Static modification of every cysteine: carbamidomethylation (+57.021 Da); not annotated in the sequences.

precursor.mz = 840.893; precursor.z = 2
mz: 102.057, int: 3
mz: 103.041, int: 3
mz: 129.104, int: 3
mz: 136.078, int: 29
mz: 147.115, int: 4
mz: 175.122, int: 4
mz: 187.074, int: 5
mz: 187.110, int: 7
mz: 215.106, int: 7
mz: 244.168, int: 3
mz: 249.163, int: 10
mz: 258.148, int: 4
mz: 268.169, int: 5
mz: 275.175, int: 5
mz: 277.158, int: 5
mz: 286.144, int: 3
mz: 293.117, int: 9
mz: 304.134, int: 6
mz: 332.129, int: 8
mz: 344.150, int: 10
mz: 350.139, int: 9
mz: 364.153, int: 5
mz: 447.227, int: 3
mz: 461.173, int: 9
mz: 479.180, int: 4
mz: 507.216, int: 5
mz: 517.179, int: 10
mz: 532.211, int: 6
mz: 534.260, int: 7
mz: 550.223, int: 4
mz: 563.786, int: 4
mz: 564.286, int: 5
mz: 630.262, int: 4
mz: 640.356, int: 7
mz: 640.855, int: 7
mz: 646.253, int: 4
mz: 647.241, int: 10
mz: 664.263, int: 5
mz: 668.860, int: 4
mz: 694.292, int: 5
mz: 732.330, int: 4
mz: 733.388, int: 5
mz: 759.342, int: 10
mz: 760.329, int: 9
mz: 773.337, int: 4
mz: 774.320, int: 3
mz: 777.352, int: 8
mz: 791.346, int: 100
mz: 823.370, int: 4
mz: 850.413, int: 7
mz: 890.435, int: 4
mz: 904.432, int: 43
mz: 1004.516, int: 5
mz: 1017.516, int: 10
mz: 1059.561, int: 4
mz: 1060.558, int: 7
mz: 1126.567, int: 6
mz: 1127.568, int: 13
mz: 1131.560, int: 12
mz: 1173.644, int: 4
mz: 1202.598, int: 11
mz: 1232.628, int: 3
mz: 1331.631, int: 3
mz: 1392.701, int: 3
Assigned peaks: 102.057 a1 | 129.104 y1-18 | 136.078 imm Y | 147.115 y1 | 187.074 b2 | 258.148 y2-17 | 275.175 y2 | 293.117 internal YE | 332.129 b3-18 | 350.139 b3 | 364.153 internal YEA | 447.227 y4 | 461.173 b4-18 | 479.180 b4 | 517.179 internal PCSGD | 532.211 b5-18 | 534.260 y5 | 550.223 b5 | 646.253 b6-18 | 647.241 b6-17 | 664.263 b6 | 694.292 y6 | 759.342 b7-18 | 760.329 b7-17 | 773.337 y7-18 | 774.320 y7-17 | 777.352 b7 | 791.346 y7 | 890.435 b8 | 904.432 y8 | 1017.516 y9 | 1131.560 y10 | 1202.598 y11
First choice: EGYEANILPCSGDQK, confident, 99%
Molecular formula: C70H109N19O27S
Intensity explained: 69%
Bonds covered: 12 of 14
Protein match: Aspartate-semialdehyde dehydrogenase (asd, A0AAW8R7L7)
Protein positions: 180-194
Species: Carnobacterium divergens
Neutral mass: 1679.771 Da
Order not shown by the fragments: E1-G2, G12-D13

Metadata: Sample conditions: material: bacterial cells; medium: meat simulation medium; time: exponential growth phase. The digest was prepared with trypsin. Instrument = Q Exactive HF-X; fragmentation = HCD.